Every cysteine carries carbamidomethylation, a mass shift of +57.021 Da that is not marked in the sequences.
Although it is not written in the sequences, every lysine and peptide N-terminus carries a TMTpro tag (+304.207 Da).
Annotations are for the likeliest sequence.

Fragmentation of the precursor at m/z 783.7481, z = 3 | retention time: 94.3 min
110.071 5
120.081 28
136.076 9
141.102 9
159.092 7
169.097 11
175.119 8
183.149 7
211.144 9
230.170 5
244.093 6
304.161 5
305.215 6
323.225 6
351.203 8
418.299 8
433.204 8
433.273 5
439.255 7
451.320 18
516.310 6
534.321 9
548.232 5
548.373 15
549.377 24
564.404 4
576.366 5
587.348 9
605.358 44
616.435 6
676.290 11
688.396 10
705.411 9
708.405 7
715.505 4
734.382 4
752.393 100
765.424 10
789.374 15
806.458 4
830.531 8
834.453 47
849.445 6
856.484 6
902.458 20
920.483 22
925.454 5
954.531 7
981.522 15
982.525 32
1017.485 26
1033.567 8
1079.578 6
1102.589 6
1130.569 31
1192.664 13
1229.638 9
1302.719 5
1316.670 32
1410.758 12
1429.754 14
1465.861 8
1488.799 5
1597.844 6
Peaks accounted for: y1 +R (175.119), y2 +E (304.161), y3 +E (433.204), y4 +D (548.232), y5 +Q (676.290), y6 +L (789.374), y7 +L (902.458), y8 +D (1017.485), y9 +L (1130.569), y10 +V (1229.638), y11 +S (1316.670), y12 +I (1429.754), y14 +PA (1597.844), b1 +Q (433.273), b2 +T (534.321), b3 +A (605.358), b4 +M(ox) (752.393), b5 +P (849.445), b6 +A (920.483), b7 +I (1033.567), b2-H2O (516.310), b3-H2O (587.348), b4-CH4SO (688.396), b4-H2O (734.382), b6-CH4SO (856.484), b8-H2O (1102.589), internal PA-CO (141.102), internal PA (169.097), internal QD (244.093), whole tag (305.215)
Possible peptides:
#1 QTAM(ox)PAISVLDLLQDEER - near certain, 99%
Monoisotopic mass: 2348.2218 Da; Cleavages seen: 17 of 17; Protein's organism: Rattus norvegicus; Neutral mass: 2348.222 Da; Order taken from the database: none

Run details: The sample is from Rattus norvegicus. Sample conditions: material: hippocampus; time: young adult (8 weeks old at start); tmt mix: ethanol gavage and water gavage rats; fraction: 22. The protease used was trypsin. The instrument in this experiment was Q Exactive HF.